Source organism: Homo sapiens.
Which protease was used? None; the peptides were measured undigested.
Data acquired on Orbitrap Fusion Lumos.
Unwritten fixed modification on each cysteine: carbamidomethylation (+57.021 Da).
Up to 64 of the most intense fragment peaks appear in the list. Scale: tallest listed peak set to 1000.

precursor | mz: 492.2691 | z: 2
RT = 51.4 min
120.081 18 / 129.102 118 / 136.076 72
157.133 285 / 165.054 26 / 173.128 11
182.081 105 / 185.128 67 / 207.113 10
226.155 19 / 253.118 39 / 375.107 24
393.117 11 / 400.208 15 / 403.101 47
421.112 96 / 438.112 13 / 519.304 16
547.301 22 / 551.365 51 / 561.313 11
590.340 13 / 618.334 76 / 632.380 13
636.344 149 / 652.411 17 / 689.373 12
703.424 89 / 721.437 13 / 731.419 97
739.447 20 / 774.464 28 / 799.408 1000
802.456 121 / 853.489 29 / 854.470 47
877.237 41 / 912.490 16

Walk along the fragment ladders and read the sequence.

Precursor neutral mass is 982.524 Da (m/z 492.2691, charge state 2+).

Reading from the C-terminal end, the y series starts at water plus a proton (19.018):
y1 182.081: +163.063 = Y
y2 253.118: +71.037 = A
y(n) 636.344: +383.226 = a gap (residues unknown)
y(n) 799.408: +163.064 = Y
y(n) 912.490: +113.082 = L/I
Remainder from the last y ion to MH+: 71.04 = A

b series | from N-terminus | start H+ (1.007):
b2 185.128: +184.121 = a gap, perhaps A + L/I
b(n) 561.313: +376.185 = a gap (residues unknown)
b(n) 618.334: +57.021 = G
b(n) 731.419: +113.085 = L/I
b(n) 802.456: +71.037 = A
Whole peptide (MH+, less water) minus the last b ion: 163.06 = Y

From b 561.313, y 636.344 and the neutral mass: 213.12 = a gap, perhaps G + R, or N + V

From these steps alone: ALY<gap 213.12>GLAY. Each L may be isoleucine.

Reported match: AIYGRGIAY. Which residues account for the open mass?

213.12: GR, 213.123 by calculation
Peptide mass: 982.524 Da (calculated).

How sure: 0.99
Peak assignments: y7 = 799.408, a2 = 157.133, y6 = 636.344, b8 = 802.456, y1 = 182.081, b7 = 731.419, a7 = 703.424, b6 = 618.334, imm. Y = 136.076, b2 = 185.128, y2 = 253.118, a8 = 774.464, y8 = 912.490, y7^2+ = 400.208, a6 = 590.340, b5 = 561.313